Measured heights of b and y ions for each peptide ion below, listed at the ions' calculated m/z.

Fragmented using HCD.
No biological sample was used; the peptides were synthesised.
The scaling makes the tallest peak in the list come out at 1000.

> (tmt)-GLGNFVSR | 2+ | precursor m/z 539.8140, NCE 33
(175.119 680) "y1"
(262.151 100) "y2"
(287.192 110) "b1"
(361.219 20) "y3"
(400.276 100) "b2"
(457.297 90) "b3"
(508.288 50) "y4"
(571.340 740) "b4"
(679.352 170) "y6"
(718.409 1000) "b5"
(792.436 110) "y7"
(817.477 550) "b6"
(904.509 440) "b7"

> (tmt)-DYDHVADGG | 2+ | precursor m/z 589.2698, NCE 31
(133.061 20) "y2"
(248.088 30) "y3"
(319.125 30) "y4"
(345.197 20) "b1"
(380.677 1000) "b4++"
(418.193 30) "y5"
(430.211 320) "b5++"
(465.730 220) "b6++"
(523.243 370) "b7++"
(551.754 60) "b8++"
(555.252 10) "y6"
(623.287 270) "b3"
(760.346 310) "b4"
(859.415 50) "b5"

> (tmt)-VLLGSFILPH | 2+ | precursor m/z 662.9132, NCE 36
(156.077 490) "y1"
(253.130 1000) "y2"
(329.239 120) "b1"
(366.214 50) "y3"
(442.323 150) "b2"
(555.407 130) "b3"
(612.428 90) "b4"
(699.460 270) "b5"
(846.529 540) "b6"
(959.613 430) "b7"
(1072.697 160) "b8"

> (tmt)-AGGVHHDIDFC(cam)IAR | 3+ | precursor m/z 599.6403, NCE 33
(120.081 1000) "Imm-F"
(175.119 40) "y1"
(301.207 10) "b1"
(326.192 30) "b5++"
(358.229 10) "b2"
(394.722 30) "b6++"
(415.250 60) "b3"
(452.235 170) "b7++"
(508.777 20) "b8++"
(514.319 200) "b4"
(519.271 20) "y4"
(566.291 70) "b9++"
(573.772 160) "y9++"
(639.825 20) "b10++"
(642.301 20) "y10++"
(651.378 240) "b5"
(666.339 340) "y5"
(719.840 20) "b11++"
(781.366 90) "y6"
(894.450 110) "y7"
(1009.477 190) "y8"
(1146.536 50) "y9"

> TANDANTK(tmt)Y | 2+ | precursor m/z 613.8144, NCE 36
(173.092 390) "b2"
(287.135 90) "b3"
(402.162 120) "b4"
(539.339 540) "y2"
(640.387 600) "y3"
(754.430 1000) "y4"
(825.467 620) "y5"
(940.494 350) "y6"
(1054.537 300) "y7"

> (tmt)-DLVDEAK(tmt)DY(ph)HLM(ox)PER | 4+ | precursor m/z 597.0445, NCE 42
(175.119 450) "y1"
(304.162 40) "y2"
(345.197 340) "b1"
(399.700 40) "y6++"
(401.214 560) "y3"
(458.281 370) "b2"
(505.241 20) "y9+++"
(521.215 50) "y7++"
(548.250 120) "y4"
(557.350 210) "b3"
(575.615 70) "b10+++"
(615.361 170) "b7++"
(661.334 90) "y5"
(672.377 530) "b4"
(672.874 1000) "b8++"
(794.389 300) "b9++"
(798.393 20) "y6"
(801.419 160) "b5"
(862.918 50) "b10++"
(872.456 40) "b6"
(919.461 20) "b11++"

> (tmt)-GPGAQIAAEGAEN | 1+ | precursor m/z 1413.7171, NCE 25
(287.192 70) "b1"
(441.266 50) "b3"
(512.303 260) "b4"
(640.362 490) "b5"
(753.446 910) "b6"
(824.483 860) "b7"
(895.520 680) "b8"
(902.421 30) "y9"
(1024.562 1000) "b9"
(1081.584 260) "b10"
(1127.533 280) "y12"
(1152.621 420) "b11"
(1281.664 700) "b12"